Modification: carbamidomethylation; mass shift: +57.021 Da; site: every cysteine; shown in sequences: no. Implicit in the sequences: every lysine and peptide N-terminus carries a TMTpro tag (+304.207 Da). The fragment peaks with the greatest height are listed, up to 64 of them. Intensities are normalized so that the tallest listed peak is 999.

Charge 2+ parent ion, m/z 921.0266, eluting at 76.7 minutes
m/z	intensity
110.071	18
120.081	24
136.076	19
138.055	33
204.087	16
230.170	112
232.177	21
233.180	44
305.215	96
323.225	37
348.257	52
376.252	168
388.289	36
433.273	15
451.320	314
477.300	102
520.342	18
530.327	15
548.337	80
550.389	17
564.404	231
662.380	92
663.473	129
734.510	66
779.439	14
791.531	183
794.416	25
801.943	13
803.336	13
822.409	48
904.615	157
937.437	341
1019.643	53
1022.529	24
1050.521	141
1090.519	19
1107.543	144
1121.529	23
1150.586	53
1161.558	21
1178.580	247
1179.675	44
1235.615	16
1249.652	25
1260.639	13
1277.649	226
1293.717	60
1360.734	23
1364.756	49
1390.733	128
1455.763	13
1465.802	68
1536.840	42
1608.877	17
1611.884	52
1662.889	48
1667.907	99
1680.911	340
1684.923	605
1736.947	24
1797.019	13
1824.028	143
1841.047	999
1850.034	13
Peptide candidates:
#1 ATANCDLGAVLK (very strong)
Mods: only the fixed ones
Chemical formula: C67[13C]14H139N17[15N]4O24S
Theoretical neutral mass: 1840.0374 Da
Error: +0.7 ppm
Explained intensity: 70%
Cleavages seen: 11 of 11
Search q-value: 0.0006
Precursor neutral mass: 1840.039 Da
Peptide ends: one end was not made by the enzyme
Order not fixed by the main ion series: none
What each peak is:
305.215  whole tag
348.257  a1
376.252  b1
451.320  y1
477.300  b2
520.342  a3
530.327  b3-H2O
548.337  b3
564.404  y2
662.380  b4
663.473  y3
734.510  y4
791.531  y5
794.416  a5
822.409  b5
904.615  y6
937.437  b6
1019.643  y7
1022.529  a7
1050.521  b7
1090.519  b8-NH3
1107.543  b8
1150.586  a9
1161.558  b9-NH3
1178.580  b9
1179.675  y8
1249.652  a10
1277.649  b10
1293.717  y9
1364.756  y10
1390.733  b11
1465.802  y11
1841.047  prec

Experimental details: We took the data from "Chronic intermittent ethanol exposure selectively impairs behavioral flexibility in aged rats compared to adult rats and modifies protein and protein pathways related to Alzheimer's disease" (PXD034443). Species: Rattus norvegicus. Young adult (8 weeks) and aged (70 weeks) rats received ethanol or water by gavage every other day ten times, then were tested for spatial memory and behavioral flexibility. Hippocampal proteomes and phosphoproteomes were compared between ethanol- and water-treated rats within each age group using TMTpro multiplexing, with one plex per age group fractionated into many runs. Sample conditions: material: hippocampus; time: young adult (8 weeks old at start); tmt mix: ethanol gavage and water gavage rats; fraction: 5. Proteins were subjected to digestion with trypsin. Instrument: Q Exactive HF.